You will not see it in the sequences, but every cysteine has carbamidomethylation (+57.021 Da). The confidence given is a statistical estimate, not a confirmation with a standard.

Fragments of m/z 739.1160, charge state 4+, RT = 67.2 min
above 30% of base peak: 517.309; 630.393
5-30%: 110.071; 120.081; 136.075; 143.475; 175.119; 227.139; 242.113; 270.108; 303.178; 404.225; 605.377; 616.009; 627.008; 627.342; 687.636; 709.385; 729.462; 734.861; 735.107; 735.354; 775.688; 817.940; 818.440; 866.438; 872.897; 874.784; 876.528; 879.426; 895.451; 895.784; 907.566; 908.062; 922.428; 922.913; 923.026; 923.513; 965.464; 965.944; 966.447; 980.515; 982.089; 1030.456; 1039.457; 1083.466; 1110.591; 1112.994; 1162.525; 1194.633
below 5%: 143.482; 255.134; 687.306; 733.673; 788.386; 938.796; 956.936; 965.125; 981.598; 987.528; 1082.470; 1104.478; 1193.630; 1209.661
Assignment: (+26)-NESGEDHSVDVELVHAVSM(ox)FVILTQR
Probability correct: 85%
Other contenders: other (15%)
Mods: an acetaldehyde adduct on the N-terminus and oxidation on M19
Theoretical neutral mass: 2952.4287 Da
Precursor error: +2.1 ppm
Bonds covered: 13 of 25
Species: Caenorhabditis elegans
Observed mass: 2952.435 Da
Fragment ions: y(1) (175.12), y(2) (303.18), y(3) (404.23), y(4) (517.31), y(5) (630.39), y(6) (729.46), y(7) (876.53), y(9) (1110.59), y(10) (1209.66), y(12)++ (709.39), y(23)+++ (866.44), y(24)+++ (895.45), b(2) (270.11), b(16)++ (872.90), b(17)++ (922.43), b(18)++ (965.94), b(19)++ (1039.46), b(20)++ (1112.99), b(21)++ (1162.53), b(18)-H2O++ (956.94), b(19)-H2O++ (1030.46), b(20)-NH3++ (1104.48), a(2) (242.11), parent-NH3++++ (734.86), immonium H (110.07), immonium F (120.08), parent-NH3++++ iso1 (735.11), parent-NH3++++ iso2 (735.35), y(24)+++ iso1 (895.78), b(18)++ iso1 (966.45)

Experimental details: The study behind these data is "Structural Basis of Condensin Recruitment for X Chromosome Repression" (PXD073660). The sample is from Caenorhabditis elegans. Sample details: treatment: BS3 cross-linking; dose: 0.5 mM BS3; extract: in-gel trypsin digest of cross-linked bands. The protein sample was treated with trypsin for digestion. Analysis was carried out on Orbitrap Ascend.